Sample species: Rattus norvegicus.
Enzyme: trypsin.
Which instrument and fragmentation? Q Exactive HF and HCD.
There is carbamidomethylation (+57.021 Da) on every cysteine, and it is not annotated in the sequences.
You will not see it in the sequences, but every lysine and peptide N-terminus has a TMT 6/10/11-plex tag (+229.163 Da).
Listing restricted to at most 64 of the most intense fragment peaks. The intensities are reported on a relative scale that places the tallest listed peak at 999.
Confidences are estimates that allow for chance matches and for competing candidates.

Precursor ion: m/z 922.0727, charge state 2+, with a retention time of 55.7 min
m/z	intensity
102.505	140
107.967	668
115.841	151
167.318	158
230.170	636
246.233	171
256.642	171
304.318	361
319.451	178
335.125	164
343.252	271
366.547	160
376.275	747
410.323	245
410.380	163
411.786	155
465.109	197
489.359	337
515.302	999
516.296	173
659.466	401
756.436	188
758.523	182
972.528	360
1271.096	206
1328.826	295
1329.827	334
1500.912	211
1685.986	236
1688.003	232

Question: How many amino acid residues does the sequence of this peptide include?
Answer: 13 amino acid residues.

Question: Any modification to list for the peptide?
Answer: No, none to report.

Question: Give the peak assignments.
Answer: 376.275 y1 +K, 489.359 y2 +L, 659.466 y4 +GL, 758.523 y5 +V, 1328.826 y10, 1500.912 y12 +GD, 343.252 b1 +I, 515.302 b3 +GD, 756.436 b5 +LQ, 972.528 b7 +SE, 230.170 tag ion, 1329.827 y10 M+1

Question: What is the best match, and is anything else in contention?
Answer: IGDLQSEIVGLLK
Probability: 99%

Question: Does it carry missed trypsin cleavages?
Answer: The peptide contains none.